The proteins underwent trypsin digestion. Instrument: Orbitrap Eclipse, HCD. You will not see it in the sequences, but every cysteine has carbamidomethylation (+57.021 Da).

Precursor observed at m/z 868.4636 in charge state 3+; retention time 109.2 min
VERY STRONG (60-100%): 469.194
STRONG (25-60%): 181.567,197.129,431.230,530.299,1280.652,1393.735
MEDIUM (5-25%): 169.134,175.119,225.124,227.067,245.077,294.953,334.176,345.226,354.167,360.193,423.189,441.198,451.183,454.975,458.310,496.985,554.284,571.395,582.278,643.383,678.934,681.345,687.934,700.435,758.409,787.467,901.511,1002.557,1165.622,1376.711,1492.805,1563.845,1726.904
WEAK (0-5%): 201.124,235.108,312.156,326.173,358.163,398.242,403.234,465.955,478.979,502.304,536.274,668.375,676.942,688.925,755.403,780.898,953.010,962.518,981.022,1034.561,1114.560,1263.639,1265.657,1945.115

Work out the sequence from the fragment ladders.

The precursor m/z of 868.4636 at charge 3+ translates to a neutral mass of 2602.369 Da.

Here is the y series, read from the C-terminus and starting from water plus a proton (19.018):
y1 175.119: +156.101 = R
y(n) 345.226: +170.107 = a gap that could be A + V, or G + L/I
y(n) 458.310: +113.084 = L/I
y(n) 571.395: +113.085 = L/I
y(n) 700.435: +129.040 = E
y(n) 787.467: +87.032 = S
y(n) 901.511: +114.044 = N
y(n) 1002.557: +101.046 = T
y(n) 1165.622: +163.065 = Y
y(n) 1280.652: +115.030 = D
y(n) 1393.735: +113.083 = L/I
y(n) 1492.805: +99.070 = V
y(n) 1563.845: +71.040 = A
y(n) 1726.904: +163.059 = Y
From the last y ion to the whole peptide (MH+): 876.47 = a gap, not read here

b ladder, starting at 1.007 for a proton, read from the N-terminus:
b(n) 225.124: +224.117 = a gap, not read here
b(n) 354.167: +129.043 = E
b(n) 469.194: +115.027 = D
b(n) 582.278: +113.084 = L/I
b(n) 681.345: +99.067 = V

Joining the ladders at b 681.345 and y 1726.904: 196.13 = a gap that could be P + V

What the steps support is <gap 224.117>EDLV<gap 196.13>YAVLDYTNSELL<gap 170.107>R; they leave the rest open. L is written for L/I.

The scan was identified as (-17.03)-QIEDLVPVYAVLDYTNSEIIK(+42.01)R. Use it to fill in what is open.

- (-17.03)-QI: calculated 224.116, observed 224.117
- PV: calculated 196.121, observed 196.13
- K(+42.01): calculated 170.106, observed 170.107
Peptide mass: 2602.353 Da (calculated).

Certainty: confident
Matched peaks:
ion	m/z
y1	175.119
a2	197.129
b2	225.124
int(ED-H2O)	227.067
int(YA)	235.108
int(ED)	245.077
a3	326.173
int(VYA)	334.176
y2	345.226
b3	354.167
int(IED)	358.163
int(PVY)	360.193
int(PVYA)	431.230
a4	441.198
b4-H2O	451.183
y3	458.310
b4	469.194
int(PVYAV)	530.299
a5	554.284
y4	571.395
b5	582.278
int(PVYAVL)	643.383
b6	681.345
y5	700.435
y6	787.467
y7	901.511
y16-H2O²⁺	953.010
y8	1002.557
y9	1165.622
y10	1280.652
y11-NH3	1376.711
y11	1393.735
y12	1492.805
y13	1563.845
y14	1726.904